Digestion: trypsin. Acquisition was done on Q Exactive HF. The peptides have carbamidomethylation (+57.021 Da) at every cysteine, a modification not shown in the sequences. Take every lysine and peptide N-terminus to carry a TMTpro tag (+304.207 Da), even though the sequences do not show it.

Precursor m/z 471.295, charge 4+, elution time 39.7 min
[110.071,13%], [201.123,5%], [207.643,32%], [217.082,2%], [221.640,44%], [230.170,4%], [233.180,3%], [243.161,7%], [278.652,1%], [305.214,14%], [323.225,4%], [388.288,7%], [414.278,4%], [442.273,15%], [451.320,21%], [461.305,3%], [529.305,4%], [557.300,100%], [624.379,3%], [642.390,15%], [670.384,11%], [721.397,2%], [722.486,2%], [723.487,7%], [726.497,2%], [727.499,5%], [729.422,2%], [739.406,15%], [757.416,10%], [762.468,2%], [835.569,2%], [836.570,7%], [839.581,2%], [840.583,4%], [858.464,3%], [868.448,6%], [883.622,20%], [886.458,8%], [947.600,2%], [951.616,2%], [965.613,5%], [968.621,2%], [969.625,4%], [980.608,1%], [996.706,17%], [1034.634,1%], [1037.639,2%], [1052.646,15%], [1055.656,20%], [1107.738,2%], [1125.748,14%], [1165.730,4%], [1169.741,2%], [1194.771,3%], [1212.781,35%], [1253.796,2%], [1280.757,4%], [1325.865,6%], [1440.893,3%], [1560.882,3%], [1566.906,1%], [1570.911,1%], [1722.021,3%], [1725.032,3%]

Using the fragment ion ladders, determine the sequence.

Since the precursor at m/z 471.295 has charge 4+, its neutral mass is 1881.151 Da.

We read the y series from the C-terminus, starting from water plus a proton (19.018):
y1 451.320: +432.302 = K(+304.21)
y2 883.622: +432.302 = K(+304.21)
y3 996.706: +113.084 = L/I
y4 1125.748: +129.042 = E
y5 1212.781: +87.033 = S
y6 1325.865: +113.084 = L/I
y7 1440.893: +115.028 = D
What is left from the last y ion to MH+: 441.27 = H with the terminal +304.21

b series | from N-terminus | start H+ (1.007):
b1 442.273: +441.266 = H with the terminal +304.21
b2 557.300: +115.027 = D
b3 670.384: +113.084 = L/I
b4 757.416: +87.032 = S
b5 886.458: +129.042 = E
Remainder from the last b ion to MH+ minus water: 977.69 = unidentified residues

Matched to HDLSELKK, 1881.151 Da calc. The ladders do not distinguish L from I.

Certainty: very strong, 99%
Ion assignments: 110.071 is imm(H), 201.123 is int(LS), 217.082 is int(SE), 221.640 is b1²⁺, 305.214 is whole tag, 414.278 is a1, 442.273 is b1, 451.320 is y1, 529.305 is a2, 557.300 is b2, 642.390 is a3, 670.384 is b3, 729.422 is a4, 739.406 is b4-H2O, 757.416 is b4, 762.468 is int(SELK), 858.464 is a5, 868.448 is b5-H2O, 883.622 is y2, 886.458 is b5, 996.706 is y3, 1107.738 is y4-H2O, 1125.748 is y4, 1194.771 is y5-H2O, 1212.781 is y5, 1325.865 is y6, 1440.893 is y7